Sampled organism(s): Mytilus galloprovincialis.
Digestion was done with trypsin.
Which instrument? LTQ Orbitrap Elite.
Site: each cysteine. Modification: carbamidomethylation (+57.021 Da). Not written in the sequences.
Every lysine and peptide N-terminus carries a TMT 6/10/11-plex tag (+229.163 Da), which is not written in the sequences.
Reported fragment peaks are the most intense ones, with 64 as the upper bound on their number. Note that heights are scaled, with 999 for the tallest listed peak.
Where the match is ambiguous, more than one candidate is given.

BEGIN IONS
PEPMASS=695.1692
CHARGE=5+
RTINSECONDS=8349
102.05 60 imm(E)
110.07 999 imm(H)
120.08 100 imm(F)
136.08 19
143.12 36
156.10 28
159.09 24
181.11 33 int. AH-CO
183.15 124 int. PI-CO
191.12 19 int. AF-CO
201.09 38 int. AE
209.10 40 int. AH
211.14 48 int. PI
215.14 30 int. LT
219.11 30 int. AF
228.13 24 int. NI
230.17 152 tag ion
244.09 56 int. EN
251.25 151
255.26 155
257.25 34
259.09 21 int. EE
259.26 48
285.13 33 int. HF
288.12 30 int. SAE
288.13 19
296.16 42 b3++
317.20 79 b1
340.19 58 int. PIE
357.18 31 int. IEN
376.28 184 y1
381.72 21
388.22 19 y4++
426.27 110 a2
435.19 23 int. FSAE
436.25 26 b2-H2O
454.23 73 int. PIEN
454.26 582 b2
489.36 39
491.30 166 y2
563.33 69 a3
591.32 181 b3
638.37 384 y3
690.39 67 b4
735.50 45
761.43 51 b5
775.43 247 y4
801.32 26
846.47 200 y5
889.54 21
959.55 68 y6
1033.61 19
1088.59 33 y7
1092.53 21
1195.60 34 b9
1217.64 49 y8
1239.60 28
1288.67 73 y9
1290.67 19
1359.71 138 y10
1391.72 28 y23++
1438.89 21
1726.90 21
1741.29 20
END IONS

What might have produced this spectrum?
SHHVAFSAELTHPIENIAAEEIAHFDK
Confidence: 0.99

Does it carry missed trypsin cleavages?
There are none.